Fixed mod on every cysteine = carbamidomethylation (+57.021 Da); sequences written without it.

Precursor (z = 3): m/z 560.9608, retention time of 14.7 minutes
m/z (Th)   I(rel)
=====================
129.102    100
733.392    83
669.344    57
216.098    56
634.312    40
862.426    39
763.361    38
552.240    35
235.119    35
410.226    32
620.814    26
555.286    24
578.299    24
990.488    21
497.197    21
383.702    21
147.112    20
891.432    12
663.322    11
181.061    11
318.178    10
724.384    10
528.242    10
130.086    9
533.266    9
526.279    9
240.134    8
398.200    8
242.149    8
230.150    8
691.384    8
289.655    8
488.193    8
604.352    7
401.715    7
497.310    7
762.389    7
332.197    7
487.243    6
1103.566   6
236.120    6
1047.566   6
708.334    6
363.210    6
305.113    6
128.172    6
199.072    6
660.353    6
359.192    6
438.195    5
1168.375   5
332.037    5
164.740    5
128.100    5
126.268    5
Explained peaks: 147.112 y1 +K, 318.178 y3 +GN, 533.266 y5 +SQ, 634.312 y6 +T, 763.361 y7 +E, 862.426 y8 +V, 990.488 y9 +Q, 1103.566 y10 +I, 620.814 y11++ +H, 669.344 y12++ +P, 733.392 y13++ +K, 216.098 b2 +SQ, 578.299 b5 +KPH, 289.655 b5++, 691.384 b6 +I, 410.226 b7++ +Q, 1047.566 b9 +VE, 129.102 y1-H2O, 130.086 y1-NH3, 724.384 y13-H2O++, 199.072 b2-NH3, 401.715 b7-NH3++, 555.286 precursor-NH3+++, 235.119 internal PH, 242.149 internal IQ, 363.210 internal KPH, 236.120 internal PH isotope
Peptide: SQKPHIQVETSQGNK (prob. 99%)
Molecular formula: C70H117N23O25
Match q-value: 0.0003
Protein match: Endoplasmic reticulum chaperone BIP (PSYICH_LOCUS7878, A0A9P0CZ49)
Residues: 125-139
Taxon: Psylliodes chrysocephalus
Measured neutral mass: 1679.861 Da

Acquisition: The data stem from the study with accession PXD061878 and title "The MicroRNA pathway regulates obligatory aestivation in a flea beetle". organism=Psylliodes chrysocephalus. Conditions of this sample: material: whole body, adult females (pool of 4). The proteins were cleaved with trypsin. The instrument in this experiment was Q Exactive; ions were fragmented by HCD.